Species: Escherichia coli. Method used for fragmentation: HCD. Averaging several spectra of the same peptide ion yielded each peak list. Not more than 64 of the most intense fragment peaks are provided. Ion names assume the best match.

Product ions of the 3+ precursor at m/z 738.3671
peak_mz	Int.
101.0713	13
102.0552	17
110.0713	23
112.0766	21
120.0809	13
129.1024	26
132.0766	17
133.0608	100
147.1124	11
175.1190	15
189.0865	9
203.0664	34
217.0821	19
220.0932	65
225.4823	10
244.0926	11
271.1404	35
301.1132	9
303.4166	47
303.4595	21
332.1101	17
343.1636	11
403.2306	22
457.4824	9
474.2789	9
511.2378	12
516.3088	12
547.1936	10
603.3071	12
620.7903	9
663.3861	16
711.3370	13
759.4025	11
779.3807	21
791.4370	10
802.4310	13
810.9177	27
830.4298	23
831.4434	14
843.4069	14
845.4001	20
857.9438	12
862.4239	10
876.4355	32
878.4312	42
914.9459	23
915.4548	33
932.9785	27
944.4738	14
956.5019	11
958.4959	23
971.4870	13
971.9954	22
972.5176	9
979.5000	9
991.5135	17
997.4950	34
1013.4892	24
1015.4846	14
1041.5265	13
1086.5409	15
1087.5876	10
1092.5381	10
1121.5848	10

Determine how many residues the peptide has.
The peptide has 20 residues.

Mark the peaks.
| m/z | ion |
|---|---|
| 101.0713 | imm. Q |
| 102.0552 | imm. E |
| 110.0713 | imm. H |
| 133.0608 | y1 |
| 189.0865 | a2 |
| 203.0664 | y2-NH3 |
| 217.0821 | b2 |
| 220.0932 | y2 |
| 332.1101 | b3 |
| 511.2378 | int HMLE |
| 547.1936 | b5 |
| 620.7903 | b12-NH3²⁺ |
| 802.4310 | b15-NH3²⁺ |
| 810.9177 | b15²⁺ |
| 843.4069 | y7 |
| 845.4001 | b8 |
| 876.4355 | b16²⁺ |
| 932.9785 | b17²⁺ |
| 944.4738 | b9 |
| 956.5019 | y8 |
| 997.4950 | b18²⁺ |
| 1015.4846 | b10 |

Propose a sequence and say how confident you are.
TDDQSAKVVANQIIHMLESN 0.99

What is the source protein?
Shikimate kinase 1 (aroK, P0A6D7), residues 154 to 173.

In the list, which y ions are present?
y1, y2, y7 and y8.

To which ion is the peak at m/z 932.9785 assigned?
Identity of m/z 932.9785: b17²⁺ - the first 17 residues (TDDQSAKVVANQIIHML), charge 2+.